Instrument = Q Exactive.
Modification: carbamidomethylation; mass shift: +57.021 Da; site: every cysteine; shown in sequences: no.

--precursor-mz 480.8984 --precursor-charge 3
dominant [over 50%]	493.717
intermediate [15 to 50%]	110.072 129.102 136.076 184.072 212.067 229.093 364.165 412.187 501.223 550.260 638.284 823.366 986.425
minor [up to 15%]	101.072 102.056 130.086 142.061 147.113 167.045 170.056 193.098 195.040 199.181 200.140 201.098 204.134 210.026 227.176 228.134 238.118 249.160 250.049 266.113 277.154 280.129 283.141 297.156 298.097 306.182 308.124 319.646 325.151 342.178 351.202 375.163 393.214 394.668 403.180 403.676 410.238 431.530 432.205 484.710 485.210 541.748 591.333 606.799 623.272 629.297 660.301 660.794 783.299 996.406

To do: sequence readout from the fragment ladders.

Precursor m/z = 480.8984, charge = 3+, neutral mass = 1439.673 Da.

The y ions, taken from the C-terminus, build up from water plus a proton (19.018):
y1 147.113: +128.095 = K
y2 204.134: +57.021 = G
y3 364.165: +160.031 = C(+57.02)
y4 501.223: +137.058 = H
y5 638.284: +137.061 = H
y7 823.366: +185.082 = possibly A + N, or G + Q (order not shown)
y8 986.425: +163.059 = Y
Final y -> MH+: 454.26 = unidentified residues

We read the b series from the N-terminus, starting from a proton (1.007):
b2 229.093: +228.086 = possibly M + P, or N + N (order not shown)
b3 342.178: +113.085 = L/I

Joining the ladders at b 342.178 and y 986.425: 113.08 = L/I

Result: <gap 228.086>LLY<gap 185.082>HHCGK, incomplete where a mass is shown. Leu and Ile weigh the same, so both are written L.

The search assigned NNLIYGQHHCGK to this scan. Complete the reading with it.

228.086: NN, 228.086 by calculation
185.082: GQ, 185.080 by calculation
Peptide mass: 1439.673 Da (calculated).

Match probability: 99%
Peaks accounted for: 493.717 -> y8++ | 229.093 -> b2 | 550.260 -> y9++ | 136.076 -> Imm-Y | 129.102 -> y1-H2O | 212.067 -> b2-NH3 | 412.187 -> y7++ | 823.366 -> y7 | 110.072 -> Imm-H | 986.425 -> y8 | 501.223 -> y4 | 638.284 -> y5 | 364.165 -> y3 | 485.210 -> y8-NH3++ | 249.160 -> internal IY-CO | 199.181 -> internal LI-CO | 204.134 -> y2 | 342.178 -> b3 | 200.140 -> internal NL-CO | 325.151 -> b3-NH3 | 227.176 -> internal LI | 228.134 -> internal NL | 606.799 -> y10++ | 147.113 -> y1 | 541.748 -> y9-NH3++ | 319.646 -> y5++ | 201.098 -> a2 | 375.163 -> y6-NH3++ | 101.072 -> Imm-Q | 298.097 -> internal HC | 403.180 -> internal QHH | 277.154 -> internal IY | 130.086 -> y1-NH3 | 403.676 -> y7-NH3++